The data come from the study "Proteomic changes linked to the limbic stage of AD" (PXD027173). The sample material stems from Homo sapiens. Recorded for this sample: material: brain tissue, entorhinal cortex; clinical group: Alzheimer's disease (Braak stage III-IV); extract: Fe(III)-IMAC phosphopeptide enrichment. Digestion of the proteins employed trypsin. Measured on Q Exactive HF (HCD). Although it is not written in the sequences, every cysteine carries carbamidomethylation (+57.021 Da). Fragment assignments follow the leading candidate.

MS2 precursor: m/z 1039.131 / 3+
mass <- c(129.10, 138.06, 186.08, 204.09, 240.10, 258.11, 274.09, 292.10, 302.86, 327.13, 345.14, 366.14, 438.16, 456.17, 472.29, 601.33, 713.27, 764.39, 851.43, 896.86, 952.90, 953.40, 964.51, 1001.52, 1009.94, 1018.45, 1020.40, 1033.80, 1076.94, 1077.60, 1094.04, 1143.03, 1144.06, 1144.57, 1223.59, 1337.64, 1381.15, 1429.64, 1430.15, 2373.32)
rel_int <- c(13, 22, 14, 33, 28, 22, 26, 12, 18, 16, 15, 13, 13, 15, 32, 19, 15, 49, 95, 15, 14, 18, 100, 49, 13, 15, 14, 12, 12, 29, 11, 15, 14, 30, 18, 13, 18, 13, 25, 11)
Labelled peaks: 472.29 is y4, 601.33 is y5, 764.39 is y6, 851.43 is y7, 964.51 is y8, 1077.60 is y9, 1001.52 is y17^2, 1429.64 is y24^2, 258.11 is b2, 345.14 is b3, 1144.06 is y20-H3PO4^2, 240.10 is b2-H2O, 327.13 is b3-H2O, 456.17 is b4-H2O, 713.27 is b6-H2O, 1144.57 is y20-H3PO4^2 isotope, 1430.15 is y24^2 isotope
ID: EQSEQETS(ph)DPERGQEDLILSYEPVTR - 60% / EQSEQET(ph)SDPERGQEDLILSYEPVTR - 30%
Localization is not certain.
Neutral mass: 3114.371 Da